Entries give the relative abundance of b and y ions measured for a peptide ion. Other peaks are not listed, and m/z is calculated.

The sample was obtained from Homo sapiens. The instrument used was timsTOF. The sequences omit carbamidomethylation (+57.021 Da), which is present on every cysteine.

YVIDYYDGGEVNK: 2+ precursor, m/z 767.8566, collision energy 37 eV
> mz=261.156 int=194 "y2"
> mz=263.139 int=999 "b2"
> mz=360.224 int=382 "y3"
> mz=376.223 int=304 "b3"
> mz=489.267 int=537 "y4"
> mz=491.250 int=734 "b4"
> mz=546.288 int=230 "y5"
> mz=603.310 int=319 "y6"
> mz=654.313 int=248 "b5"
> mz=718.337 int=257 "y7"
> mz=817.377 int=173 "b6"
> mz=881.400 int=182 "y8"
> mz=932.404 int=128 "b7"
> mz=1044.463 int=143 "y9"
> mz=1046.447 int=140 "b9"
> mz=1159.490 int=832 "y10"
> mz=1175.489 int=179 "b10"
> mz=1272.574 int=355 "y11"
> mz=1274.558 int=367 "b11"
> mz=1371.643 int=250 "y12"

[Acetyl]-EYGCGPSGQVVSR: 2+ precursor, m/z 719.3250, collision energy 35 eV
> mz=262.151 int=411 "y2"
> mz=361.219 int=999 "y3"
> mz=460.288 int=546 "y4"
> mz=850.304 int=290 "b8"
> mz=978.362 int=280 "b9"
> mz=1077.431 int=882 "b10"
> mz=1103.526 int=280 "y11"
> mz=1263.531 int=145 "b12"

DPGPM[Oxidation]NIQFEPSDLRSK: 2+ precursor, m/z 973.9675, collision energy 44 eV
> mz=367.161 int=831 "b4"
> mz=390.246 int=409 "y3"
> mz=618.357 int=764 "y5"
> mz=705.389 int=999 "y6"
> mz=1145.493 int=530 "b10"
> mz=1242.546 int=295 "b11"
> mz=1329.578 int=161 "b12"

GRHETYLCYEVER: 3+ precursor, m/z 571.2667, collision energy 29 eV
> mz=372.675 int=622 "b6²⁺"
> mz=403.230 int=960 "y3"
> mz=428.187 int=761 "y6²⁺"
> mz=429.217 int=569 "b7²⁺"
> mz=484.729 int=784 "y7²⁺"
> mz=532.273 int=761 "y4"
> mz=581.279 int=423 "b5"
> mz=695.336 int=530 "y5"
> mz=744.342 int=715 "b6"
> mz=855.367 int=999 "y6"
> mz=857.426 int=269 "b7"
> mz=968.451 int=561 "y7"
> mz=1017.457 int=307 "b8"
> mz=1180.520 int=300 "b9"

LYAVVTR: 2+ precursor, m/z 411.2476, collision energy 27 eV
> mz=276.167 int=156 "y2"
> mz=277.155 int=55 "b2"
> mz=348.192 int=84 "b3"
> mz=375.235 int=179 "y3"
> mz=474.303 int=291 "y4"
> mz=545.341 int=999 "y5"
> mz=546.329 int=76 "b5"
> mz=708.404 int=375 "y6"

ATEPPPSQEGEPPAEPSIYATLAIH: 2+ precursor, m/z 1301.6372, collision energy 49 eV
> mz=625.367 int=612 "y6"
> mz=788.430 int=632 "y7"
> mz=1123.490 int=387 "b11"
> mz=1388.633 int=520 "b14"
> mz=1479.784 int=999 "y14"

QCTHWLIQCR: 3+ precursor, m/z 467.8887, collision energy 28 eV
> mz=289.096 int=66 "b2"
> mz=335.150 int=353 "y2"
> mz=357.145 int=169 "b5²⁺"
> mz=413.687 int=345 "b6²⁺"
> mz=463.208 int=548 "y3"
> mz=506.761 int=367 "y7²⁺"
> mz=527.203 int=230 "b4"
> mz=534.258 int=135 "b8²⁺"
> mz=557.285 int=255 "y8²⁺"
> mz=576.292 int=999 "y4"
> mz=637.300 int=661 "y9²⁺"
> mz=689.376 int=387 "y5"
> mz=713.282 int=191 "b5"
> mz=826.366 int=186 "b6"
> mz=875.456 int=225 "y6"
> mz=1012.515 int=105 "y7"

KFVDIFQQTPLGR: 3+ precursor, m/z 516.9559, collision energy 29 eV
> mz=221.642 int=939 "y4²⁺"
> mz=345.224 int=441 "y3"
> mz=375.239 int=436 "b3"
> mz=375.713 int=657 "b6²⁺"
> mz=442.277 int=911 "y4"
> mz=473.759 int=911 "y8²⁺"
> mz=490.266 int=795 "b4"
> mz=503.771 int=281 "b8²⁺"
> mz=543.325 int=447 "y5"
> mz=603.350 int=441 "b5"
> mz=637.349 int=243 "y11²⁺"
> mz=659.364 int=331 "b11²⁺"
> mz=671.383 int=999 "y6"
> mz=750.419 int=447 "b6"
> mz=799.442 int=265 "y7"
> mz=878.477 int=221 "b7"
> mz=1006.536 int=601 "b8"
> mz=1107.583 int=204 "b9"

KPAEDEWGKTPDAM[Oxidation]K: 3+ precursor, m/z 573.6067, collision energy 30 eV
> mz=297.192 int=970 "b3"
> mz=339.660 int=977 "y6²⁺"
> mz=365.185 int=434 "y3"
> mz=426.235 int=594 "b4"
> mz=541.262 int=550 "b5"
> mz=577.265 int=775 "y5"
> mz=589.779 int=840 "y10²⁺"
> mz=647.293 int=688 "y11²⁺"
> mz=670.304 int=579 "b6"
> mz=678.313 int=478 "y6"
> mz=711.814 int=825 "y12²⁺"
> mz=747.332 int=659 "y13²⁺"
> mz=795.859 int=999 "y14²⁺"
> mz=806.408 int=311 "y7"
> mz=863.429 int=398 "y8"
> mz=913.405 int=362 "b8"

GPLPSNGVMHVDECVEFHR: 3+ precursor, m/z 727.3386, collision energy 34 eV
> mz=268.166 int=128 "b3"
> mz=365.218 int=214 "b4"
> mz=459.246 int=274 "y3"
> mz=495.745 int=402 "b10²⁺"
> mz=566.293 int=131 "b6"
> mz=588.289 int=252 "y4"
> mz=664.296 int=330 "y10²⁺"
> mz=667.314 int=417 "b13²⁺"
> mz=687.357 int=207 "y5"
> mz=722.383 int=368 "b8"
> mz=729.816 int=282 "y11²⁺"
> mz=747.329 int=590 "b14²⁺"
> mz=779.350 int=398 "y12²⁺"
> mz=807.861 int=447 "y13²⁺"
> mz=847.388 int=440 "y6"
> mz=853.424 int=113 "b9"
> mz=864.883 int=353 "y14²⁺"
> mz=908.399 int=443 "y15²⁺"
> mz=934.919 int=582 "b17²⁺"
> mz=956.925 int=999 "y16²⁺"
> mz=976.431 int=188 "y7"
> mz=990.483 int=188 "b10"
> mz=1013.467 int=683 "y17²⁺"
> mz=1089.551 int=192 "b11"
> mz=1091.458 int=349 "y8"
> mz=1190.526 int=300 "y9"
> mz=1327.585 int=207 "y10"

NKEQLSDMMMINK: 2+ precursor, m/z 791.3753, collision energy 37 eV
> mz=243.145 int=548 "b2"
> mz=261.156 int=999 "y2"
> mz=372.188 int=337 "b3"
> mz=374.240 int=845 "y3"
> mz=500.246 int=161 "b4"
> mz=505.280 int=419 "y4"
> mz=613.330 int=301 "b5"
> mz=636.321 int=294 "y5"
> mz=700.362 int=118 "b6"
> mz=767.361 int=380 "y6"
> mz=815.389 int=369 "b7"
> mz=882.388 int=330 "y7"
> mz=946.430 int=254 "b8"
> mz=969.420 int=226 "y8"
> mz=1077.470 int=222 "b9"
> mz=1082.504 int=308 "y9"
> mz=1208.511 int=111 "b10"
> mz=1210.563 int=422 "y10"
> mz=1321.595 int=90 "b11"
> mz=1339.605 int=394 "y11"
> mz=1435.638 int=147 "b12"

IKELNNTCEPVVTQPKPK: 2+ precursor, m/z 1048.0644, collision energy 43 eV
> mz=371.229 int=999 "b3"
> mz=597.372 int=879 "y5"
> mz=712.399 int=740 "b6"
> mz=813.446 int=964 "b7"
> mz=1102.520 int=947 "b9"
> mz=1498.757 int=844 "b13"